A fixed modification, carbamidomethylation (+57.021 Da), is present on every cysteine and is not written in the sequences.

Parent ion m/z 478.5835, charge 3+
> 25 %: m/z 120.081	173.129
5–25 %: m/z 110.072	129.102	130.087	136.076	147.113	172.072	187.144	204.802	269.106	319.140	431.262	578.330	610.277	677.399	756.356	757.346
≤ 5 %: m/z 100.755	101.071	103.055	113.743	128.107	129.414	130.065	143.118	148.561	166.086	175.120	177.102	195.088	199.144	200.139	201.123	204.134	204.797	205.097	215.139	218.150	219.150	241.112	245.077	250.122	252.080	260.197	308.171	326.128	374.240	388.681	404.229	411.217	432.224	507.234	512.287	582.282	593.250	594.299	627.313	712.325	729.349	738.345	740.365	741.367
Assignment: MHGINGFVFGNLK (prob. 99%)
Formula: C66H100N18O16S
Theoretical neutral mass: 1432.7285 Da
Explained intensity: 62%
Bond coverage: 9 of 12
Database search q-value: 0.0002
Neutral mass: 1432.729 Da
Order taken from the database: M1-H2, I4-G6
Ions assigned:
147.113,y1
260.197,y2
374.240,y3
431.262,y4
578.330,y5
677.399,y6
269.106,b2
326.128,b3
610.277,b6
757.346,b7
129.102,y1-18
130.087,y1-17
593.250,b6-17
241.112,a2
582.282,a6
729.349,a7
172.072,int(NG)
177.102,int(GF-28)
195.088,int(HG)
205.097,int(GF)
308.171,int(HGI)
319.140,int(NGF)
432.224,int(INGF)
110.072,imm. H
120.081,imm. F

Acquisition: Proteins were digested with trypsin. Tandem mass spectra were obtained on Q Exactive.